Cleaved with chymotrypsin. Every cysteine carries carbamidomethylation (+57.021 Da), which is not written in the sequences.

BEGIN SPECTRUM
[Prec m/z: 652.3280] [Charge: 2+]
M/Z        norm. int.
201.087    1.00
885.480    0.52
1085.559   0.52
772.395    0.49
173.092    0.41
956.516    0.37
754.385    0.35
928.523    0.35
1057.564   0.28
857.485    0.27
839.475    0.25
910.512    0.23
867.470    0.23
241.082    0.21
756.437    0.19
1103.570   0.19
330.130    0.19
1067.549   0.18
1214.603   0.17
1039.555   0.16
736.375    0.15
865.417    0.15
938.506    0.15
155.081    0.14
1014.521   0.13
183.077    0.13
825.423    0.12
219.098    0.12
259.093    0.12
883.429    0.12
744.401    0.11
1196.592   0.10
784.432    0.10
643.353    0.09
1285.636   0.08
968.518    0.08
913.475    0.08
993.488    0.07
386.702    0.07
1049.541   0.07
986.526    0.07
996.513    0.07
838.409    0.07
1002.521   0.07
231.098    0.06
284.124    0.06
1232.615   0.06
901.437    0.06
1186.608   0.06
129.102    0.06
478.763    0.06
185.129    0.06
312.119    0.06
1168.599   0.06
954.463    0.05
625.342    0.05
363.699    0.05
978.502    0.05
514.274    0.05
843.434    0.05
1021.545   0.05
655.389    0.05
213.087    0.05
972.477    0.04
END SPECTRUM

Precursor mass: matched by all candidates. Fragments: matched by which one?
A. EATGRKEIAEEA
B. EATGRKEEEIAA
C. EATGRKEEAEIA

Choice A (EATGRKEIAEEA). Matches (b and y ions) = 12 for A, 8 for B and 9 for C.

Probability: 99%
Peak annotations: a2 at 173.092 | b2-H2O at 183.077 | IA internal at 185.129 | b2 at 201.087 | y2 at 219.098 | EE-CO internal at 231.098 | EE-H2O internal at 241.082 | EE internal at 259.093 | b3-H2O at 284.124 | y3-H2O at 330.130 | b7++ at 386.702 | b9++ at 478.763 | b6-H2O at 625.342 | b6 at 643.353 | a7 at 744.401 | b7-H2O at 754.385 | b7 at 772.395 | a8 at 857.485 | b8-H2O at 867.470 | b8 at 885.480 | a9 at 928.523 | b9-H2O at 938.506 | b9 at 956.516 | y9 at 1002.521 | a10 at 1057.564 | b10-H2O at 1067.549 | b10 at 1085.559 | y10 at 1103.570 | a11 at 1186.608 | b11-H2O at 1196.592 | b11 at 1214.603